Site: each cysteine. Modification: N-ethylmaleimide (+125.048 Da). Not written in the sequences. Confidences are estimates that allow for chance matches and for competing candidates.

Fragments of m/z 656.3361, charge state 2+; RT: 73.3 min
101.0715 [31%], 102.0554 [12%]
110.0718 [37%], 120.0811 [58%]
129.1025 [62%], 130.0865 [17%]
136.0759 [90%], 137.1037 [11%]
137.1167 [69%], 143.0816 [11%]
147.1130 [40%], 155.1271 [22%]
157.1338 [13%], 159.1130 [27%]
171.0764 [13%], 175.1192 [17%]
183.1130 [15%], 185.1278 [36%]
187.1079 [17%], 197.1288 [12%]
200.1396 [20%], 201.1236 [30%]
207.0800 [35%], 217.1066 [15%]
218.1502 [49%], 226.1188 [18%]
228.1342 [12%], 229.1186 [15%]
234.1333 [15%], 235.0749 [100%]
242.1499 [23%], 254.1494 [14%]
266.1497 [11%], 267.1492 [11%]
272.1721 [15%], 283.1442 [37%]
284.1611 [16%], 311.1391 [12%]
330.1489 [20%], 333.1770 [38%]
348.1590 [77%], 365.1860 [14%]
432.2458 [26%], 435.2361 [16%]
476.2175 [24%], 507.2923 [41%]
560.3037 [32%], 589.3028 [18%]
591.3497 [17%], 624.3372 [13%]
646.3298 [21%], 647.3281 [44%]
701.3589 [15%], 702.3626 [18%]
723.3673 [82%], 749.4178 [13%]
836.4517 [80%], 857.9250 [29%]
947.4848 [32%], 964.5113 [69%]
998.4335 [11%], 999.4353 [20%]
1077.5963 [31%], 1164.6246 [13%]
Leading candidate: M[+15.9949]SLQLYQVDAK, 99%
Modifications: oxidation on M1
Theoretical neutral mass: 1310.6540 Da
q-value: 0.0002
Marked peaks:
y1 +K	147.11
y2 +A	218.15
y3 +D	333.18
y4 +V	432.25
y5 +Q	560.30
y6 +Y	723.37
y7 +L	836.45
y8 +Q	964.51
y9 +L	1077.60
y10 +S	1164.62
b2 +M[+15.9949]S	235.07
b3 +L	348.16
b4 +Q	476.22
b5 +L	589.30
y1-H2O	129.10
y1-NH3	130.09
y2-H2O	200.14
y2-NH3	201.12
y8-NH3	947.48
b2-CH4SO	171.08
b3-CH4SO	284.16
b3-H2O	330.15
a2	207.08
p-CH4SO++	624.34
p-H2O++	647.33
QV internal	228.13
LQ internal	242.15
imm(Q)	101.07
imm(Y)	136.08

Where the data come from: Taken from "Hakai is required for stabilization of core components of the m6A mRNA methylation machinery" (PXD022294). Source species: Drosophila melanogaster. Experimental condition: strain: S2R+; material: cells; silac mix: Hakai knockdown (heavy) vs lacZ control knockdown (light), forward. Enzymatic digestion was performed using trypsin. Fragmentation by HCD; spectra measured on Q Exactive Plus.